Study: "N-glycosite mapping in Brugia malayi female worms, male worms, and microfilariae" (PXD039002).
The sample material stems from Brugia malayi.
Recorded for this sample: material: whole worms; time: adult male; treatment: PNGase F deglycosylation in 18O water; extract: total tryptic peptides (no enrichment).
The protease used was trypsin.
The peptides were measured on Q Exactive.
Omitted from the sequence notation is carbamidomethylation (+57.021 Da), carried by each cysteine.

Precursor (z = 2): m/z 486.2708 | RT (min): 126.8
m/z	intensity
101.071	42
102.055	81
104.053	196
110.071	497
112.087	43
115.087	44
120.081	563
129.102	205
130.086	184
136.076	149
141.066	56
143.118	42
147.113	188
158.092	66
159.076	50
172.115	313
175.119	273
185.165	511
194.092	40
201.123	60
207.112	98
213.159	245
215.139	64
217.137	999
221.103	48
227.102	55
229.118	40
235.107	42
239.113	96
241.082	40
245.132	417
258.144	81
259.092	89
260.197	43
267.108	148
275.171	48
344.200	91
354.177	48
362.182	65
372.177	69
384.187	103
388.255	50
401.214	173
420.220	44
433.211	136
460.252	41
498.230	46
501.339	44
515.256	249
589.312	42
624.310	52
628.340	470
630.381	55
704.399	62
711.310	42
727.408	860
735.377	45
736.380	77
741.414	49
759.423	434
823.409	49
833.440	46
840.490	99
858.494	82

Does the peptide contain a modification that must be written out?
No reportable modification.

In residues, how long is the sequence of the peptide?
Residues: 8.

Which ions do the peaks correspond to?
imm. E = 102.055, imm. M = 104.053, imm. R-NH3 = 112.087, y1-NH3+ = 158.092, y1+ = 175.119, internal-IV-CO = 185.165, internal-IV = 213.159, a2+ = 217.137, internal-PE = 227.102, b2+ = 245.132, b3+ = 344.200, y3-NH3+ = 384.187, y3+ = 401.214, y4-NH3+ = 498.230, y4+ = 515.256, y5+ = 628.340, y6+ = 727.408, y7+ = 840.490

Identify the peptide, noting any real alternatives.
MIVLNPER
Certainty: almost certain

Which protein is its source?
Bm8873, isoform c (Bm8873, A0A4E9FG11), residues 163 to 170.

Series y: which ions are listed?
y1, y3, y4, y5, y6 and y7.